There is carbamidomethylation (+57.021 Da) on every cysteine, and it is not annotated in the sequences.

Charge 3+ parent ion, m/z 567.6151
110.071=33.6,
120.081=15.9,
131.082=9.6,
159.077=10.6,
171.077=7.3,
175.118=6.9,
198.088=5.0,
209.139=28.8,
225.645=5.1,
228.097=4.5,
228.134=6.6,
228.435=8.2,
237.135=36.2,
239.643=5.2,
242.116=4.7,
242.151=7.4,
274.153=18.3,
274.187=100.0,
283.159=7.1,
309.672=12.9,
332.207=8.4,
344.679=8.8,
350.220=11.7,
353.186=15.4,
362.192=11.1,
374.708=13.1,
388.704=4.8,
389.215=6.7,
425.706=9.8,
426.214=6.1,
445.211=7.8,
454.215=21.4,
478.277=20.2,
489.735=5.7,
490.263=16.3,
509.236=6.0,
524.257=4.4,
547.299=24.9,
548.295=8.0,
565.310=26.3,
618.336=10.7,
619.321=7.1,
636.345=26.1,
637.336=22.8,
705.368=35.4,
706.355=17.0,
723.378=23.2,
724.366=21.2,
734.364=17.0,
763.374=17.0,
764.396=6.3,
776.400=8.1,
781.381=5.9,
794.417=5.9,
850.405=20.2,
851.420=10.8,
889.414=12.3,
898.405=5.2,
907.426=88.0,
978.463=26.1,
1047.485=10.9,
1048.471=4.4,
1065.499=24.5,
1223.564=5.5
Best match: HVLQSASAGSGS(-h2o)FTDVR (prob. 45%); or HVLQSASAGS(-h2o)GSFTDVR (prob. 40%)
Localization is not certain.
Protein match: Fibronectin (Fn1, P04937); Species: Rattus norvegicus; Precursor neutral mass: 1699.823 Da
Assignments for the leading candidate: 175.118 (y1), 274.187 (y2), 389.215 (y3), 490.263 (y4), 637.336 (y5), 706.355 (y6), 763.374 (y7), 850.405 (y8), 425.706 (y8++), 907.426 (y9), 454.215 (y9++), 978.463 (y10), 489.735 (y10++), 1065.499 (y11), 1223.564 (y13), 237.135 (b2), 350.220 (b3), 478.277 (b4), 239.643 (b4++), 565.310 (b5), 283.159 (b5++), 636.345 (b6), 723.378 (b7), 362.192 (b7++), 794.417 (b8), 344.679 (y6-H2O++), 889.414 (y9-H2O), 445.211 (y9-H2O++), 1048.471 (y11-NH3), 332.207 (b3-H2O), 547.299 (b5-H2O), 274.153 (b5-H2O++), 618.336 (b6-H2O), 619.321 (b6-NH3), 309.672 (b6-H2O++), 705.368 (b7-H2O), 353.186 (b7-H2O++), 776.400 (b8-H2O), 388.704 (b8-H2O++), 1047.485 (b12-NH3), 209.139 (a2), 131.082 (int(SA-CO)), 159.077 (int(SA)), 242.151 (int(LQ)), 110.071 (immonium H), 120.081 (immonium F)

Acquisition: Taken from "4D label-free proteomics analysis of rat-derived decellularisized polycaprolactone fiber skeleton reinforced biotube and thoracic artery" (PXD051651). Taxonomy: Rattus norvegicus. The sample: material: decellularized polycaprolactone fiber reinforced biotube. Digestion was done with trypsin. Tandem mass spectra were obtained on Orbitrap Fusion by means of HCD fragmentation.